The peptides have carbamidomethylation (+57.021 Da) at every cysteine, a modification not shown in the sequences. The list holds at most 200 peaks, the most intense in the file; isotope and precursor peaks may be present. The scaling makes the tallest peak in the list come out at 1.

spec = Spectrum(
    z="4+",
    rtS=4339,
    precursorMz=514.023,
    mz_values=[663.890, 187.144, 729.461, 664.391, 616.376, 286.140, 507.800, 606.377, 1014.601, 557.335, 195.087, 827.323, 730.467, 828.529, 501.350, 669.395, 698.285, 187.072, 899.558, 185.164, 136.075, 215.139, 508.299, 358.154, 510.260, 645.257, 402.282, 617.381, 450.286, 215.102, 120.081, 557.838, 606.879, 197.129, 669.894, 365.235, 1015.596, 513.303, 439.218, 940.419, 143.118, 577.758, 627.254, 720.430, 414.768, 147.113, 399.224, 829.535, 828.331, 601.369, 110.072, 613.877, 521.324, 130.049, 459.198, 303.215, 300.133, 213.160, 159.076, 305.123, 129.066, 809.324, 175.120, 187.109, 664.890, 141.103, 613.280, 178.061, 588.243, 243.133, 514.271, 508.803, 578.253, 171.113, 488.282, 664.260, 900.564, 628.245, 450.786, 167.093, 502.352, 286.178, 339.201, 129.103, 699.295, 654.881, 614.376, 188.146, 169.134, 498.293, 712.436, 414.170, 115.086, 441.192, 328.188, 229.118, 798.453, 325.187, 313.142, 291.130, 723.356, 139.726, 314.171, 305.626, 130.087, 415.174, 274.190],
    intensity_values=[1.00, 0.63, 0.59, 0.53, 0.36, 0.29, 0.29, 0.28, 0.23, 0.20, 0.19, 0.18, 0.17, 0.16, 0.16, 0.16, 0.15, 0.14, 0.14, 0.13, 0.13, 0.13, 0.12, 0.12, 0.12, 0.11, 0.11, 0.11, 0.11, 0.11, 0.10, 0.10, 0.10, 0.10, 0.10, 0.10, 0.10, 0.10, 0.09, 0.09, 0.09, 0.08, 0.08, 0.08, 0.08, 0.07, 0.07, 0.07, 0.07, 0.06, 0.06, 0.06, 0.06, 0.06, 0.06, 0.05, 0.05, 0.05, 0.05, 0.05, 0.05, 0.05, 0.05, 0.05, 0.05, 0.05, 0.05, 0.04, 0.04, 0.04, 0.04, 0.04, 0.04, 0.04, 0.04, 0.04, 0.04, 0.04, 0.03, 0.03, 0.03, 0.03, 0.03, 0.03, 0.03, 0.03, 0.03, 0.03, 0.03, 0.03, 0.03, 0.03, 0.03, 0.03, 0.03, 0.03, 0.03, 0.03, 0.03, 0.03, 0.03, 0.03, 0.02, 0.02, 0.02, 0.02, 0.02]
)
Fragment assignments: 147.113 = y1 | 303.215 = y2 | 402.282 = y3 | 501.350 = y4 | 616.376 = y5 | 729.461 = y6 | 365.235 = y6++ | 828.529 = y7 | 414.768 = y7++ | 899.558 = y8 | 450.286 = y8++ | 1014.601 = y9 | 507.800 = y9++ | 557.335 = y10++ | 613.877 = y11++ | 669.395 = y12++ | 195.087 = b2 | 358.154 = b3 | 459.198 = b4 | 588.243 = b5 | 645.257 = b6 | 827.323 = b8 | 414.170 = b8++ | 940.419 = b9 | 577.758 = b11++ | 613.280 = b12++ | 129.103 = y1-H2O | 130.087 = y1-NH3 | 712.436 = y6-NH3 | 441.192 = b4-H2O | 627.254 = b6-H2O | 698.285 = b7-H2O | 809.324 = b8-H2O | 167.093 = a2 | 129.066 = internal GA | 143.118 = internal AV-CO | 159.076 = internal EG-CO | 171.113 = internal AV | 185.164 = internal LV-CO | 187.072 = internal EG | 187.109 = internal VD-CO | 213.160 = internal LV | 215.102 = internal VD | 229.118 = internal LD | 286.140 = internal VDA | 314.171 = internal DVV | 328.188 = internal LVD | 399.224 = internal LVDA | 439.218 = internal E(-18.01)LVD | 110.072 = imm(H) | 136.075 = imm(Y) | 450.786 = y8++ isotope | 502.352 = y4 isotope | 508.299 = y9++ isotope | 508.803 = y9++ 2nd isotope | 557.838 = y10++ isotope | 614.376 = y11++ isotope | 617.381 = y5 isotope | 669.894 = y12++ isotope | 699.295 = b7-H2O isotope | 730.467 = y6 isotope | 828.331 = b8 isotope | 829.535 = y7 isotope | 900.564 = y8 isotope | 1015.596 = y9 isotope
Proposed peptide: GHYTEGAE(-18.01)LVDAVLDVVRK (prob. 85%)
Modified residues: dehydration on E8
Calculated mass: 2052.0640 Da
Bonds covered: 17 of 18
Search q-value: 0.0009
Observed mass: 2052.063 Da
Order not shown by the fragments: G1-H2

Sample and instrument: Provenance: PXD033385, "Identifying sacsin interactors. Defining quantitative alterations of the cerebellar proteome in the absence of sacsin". The study covers Homo sapiens and Mus musculus. Sample details: strain: C57BL/6; material: cerebellum; genotype: wild type; extract: whole tissue lysate (8 M urea); method: Orbitrap Exploris 480. Proteolysis: trypsin. Fragmentation was carried out by HCD.